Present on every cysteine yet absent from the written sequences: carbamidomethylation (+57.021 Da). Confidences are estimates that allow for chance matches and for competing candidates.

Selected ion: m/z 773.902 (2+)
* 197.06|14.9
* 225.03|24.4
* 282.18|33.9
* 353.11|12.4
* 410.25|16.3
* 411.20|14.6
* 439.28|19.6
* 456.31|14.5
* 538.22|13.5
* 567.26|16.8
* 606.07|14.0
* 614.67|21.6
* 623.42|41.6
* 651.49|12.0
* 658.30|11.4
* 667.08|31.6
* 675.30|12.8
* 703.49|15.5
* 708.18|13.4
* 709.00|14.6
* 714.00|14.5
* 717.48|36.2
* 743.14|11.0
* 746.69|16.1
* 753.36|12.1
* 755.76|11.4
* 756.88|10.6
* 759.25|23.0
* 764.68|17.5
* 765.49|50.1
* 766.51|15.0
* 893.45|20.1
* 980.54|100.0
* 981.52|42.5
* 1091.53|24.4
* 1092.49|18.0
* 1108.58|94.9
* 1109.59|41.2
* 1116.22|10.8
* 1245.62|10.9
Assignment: LTSHQSQNLQQPR(+10.01) (0.99)
Matched intensity: 62%; Source protein: E3 ubiquitin-protein ligase RFWD3 (RFWD3, Q6PCD5); Protein positions: 403-415; Organism: Homo sapiens; Measured neutral mass: 1545.789 Da
Assigned peaks:
* 197.06|14.9 b2-H2O
* 225.03|24.4 ?
* 282.18|33.9 y2
* 353.11|12.4 ?
* 410.25|16.3 y3
* 411.20|14.6 ?
* 439.28|19.6 b4
* 456.31|14.5 ?
* 538.22|13.5 y4
* 567.26|16.8 b5
* 606.07|14.0 ?
* 614.67|21.6 ?
* 623.42|41.6 y10++
* 651.49|12.0 y5
* 658.30|11.4 ?
* 667.08|31.6 y11++
* 675.30|12.8 ?
* 703.49|15.5 ?
* 708.18|13.4 ?
* 709.00|14.6 ?
* 714.00|14.5 ?
* 717.48|36.2 y12++
* 743.14|11.0 ?
* 746.69|16.1 ?
* 753.36|12.1 ?
* 755.76|11.4 ?
* 756.88|10.6 ?
* 759.25|23.0 ?
* 764.68|17.5 ?
* 765.49|50.1 ?
* 766.51|15.0 ?
* 893.45|20.1 y7
* 980.54|100.0 y8
* 981.52|42.5 y8 M+1
* 1091.53|24.4 y9-NH3
* 1092.49|18.0 y9-NH3 M+1
* 1108.58|94.9 y9
* 1109.59|41.2 y9 M+1
* 1116.22|10.8 ?
* 1245.62|10.9 y10

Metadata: Material from Homo sapiens was analysed. The data come from Orbitrap Fusion. Fragment masses are of low resolution, good to about 0.5 m/z.